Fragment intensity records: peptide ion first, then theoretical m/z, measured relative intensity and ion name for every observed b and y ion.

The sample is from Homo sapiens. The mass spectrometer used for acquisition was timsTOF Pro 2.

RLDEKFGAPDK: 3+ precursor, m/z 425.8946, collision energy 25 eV
359.193,0.70 [y_3]
385.219,0.68 [b_3]
395.216,1.00 [b_6++]
446.232,0.83 [y_8++]
459.246,0.90 [b_8++]
487.251,0.65 [y_5]
507.772,0.41 [b_9++]
514.262,0.94 [b_4]
565.285,0.99 [b_10++]
634.320,0.68 [y_6]
642.357,0.76 [b_5]
917.484,0.35 [b_8]

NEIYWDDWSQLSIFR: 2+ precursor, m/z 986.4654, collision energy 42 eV
244.093,0.35 [b_2]
322.187,0.19 [y_2]
357.177,1.00 [b_3]
435.271,0.30 [y_3]
520.240,0.38 [b_4]
522.303,0.58 [y_4]
635.388,0.54 [y_5]
706.320,0.22 [b_5]
763.446,0.24 [y_6]
821.346,0.09 [b_6]
850.478,0.37 [y_7]
936.373,0.10 [b_7]
1036.557,0.21 [y_8]
1122.453,0.10 [b_8]
1151.584,0.14 [y_9]
1209.485,0.05 [b_9]
1266.611,0.32 [y_10]
1337.543,0.10 [b_10]
1450.627,0.05 [b_11]
1452.691,0.16 [y_11]
1537.659,0.03 [b_12]
1615.754,0.10 [y_12]
1650.743,0.02 [b_13]

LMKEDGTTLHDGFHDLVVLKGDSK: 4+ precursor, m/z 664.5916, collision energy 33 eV
234.145,0.37 [y_2]
373.724,0.33 [y_7++]
388.186,0.21 [b_7++]
406.193,0.31 [y_4]
423.258,0.40 [y_8++]
502.269,0.35 [b_4]
534.288,0.56 [y_5]
563.782,0.30 [b_10++]
605.843,0.38 [y_11++]
617.296,0.44 [b_5]
621.295,0.28 [b_11++]
647.372,0.74 [y_6]
707.888,0.29 [y_13++]
746.441,1.00 [y_7]
765.402,0.40 [y_14++]
791.870,0.03 [b_14++]
833.931,0.21 [y_15++]
845.509,0.67 [y_8]
849.383,0.32 [b_15++]
876.413,0.18 [b_8]
890.473,0.21 [y_16++]
905.925,0.41 [b_16++]
940.997,0.15 [y_17++]
958.593,0.11 [y_9]
991.521,0.22 [y_18++]
1004.993,0.30 [b_18++]
1020.031,0.29 [y_19++]
1061.536,0.30 [b_19++]
1073.620,0.22 [y_10]
1077.545,0.17 [y_20++]
1142.066,0.27 [y_21++]
1241.583,0.27 [b_11]

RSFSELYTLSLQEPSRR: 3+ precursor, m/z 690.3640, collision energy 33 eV
258.156,0.31 [y_4++]
418.252,0.43 [y_3]
443.249,0.29 [y_7++]
478.241,0.50 [b_4]
492.743,0.65 [b_8++]
515.305,0.48 [y_4]
543.307,0.52 [y_9++]
592.801,0.31 [b_10++]
593.831,0.31 [y_10++]
607.283,1.00 [b_5]
644.347,0.17 [y_5]
649.343,0.29 [b_11++]
675.362,0.55 [y_11++]
713.372,0.39 [b_12++]
720.367,0.64 [b_6]
731.904,0.32 [y_12++]
772.406,0.50 [y_6]
777.894,0.41 [b_13++]
839.942,0.37 [y_14++]
883.431,0.34 [b_7]
885.490,0.46 [y_7]
913.476,0.32 [y_15++]
947.987,0.24 [b_16++]
956.992,0.52 [y_16++]
972.522,0.46 [y_8]
984.479,0.67 [b_8]
1085.606,0.23 [y_9]
1097.563,0.23 [b_9]
1184.595,0.18 [b_10]
1186.654,0.13 [y_10]
1297.679,0.33 [b_11]
1425.737,0.23 [b_12]
1554.780,0.07 [b_13]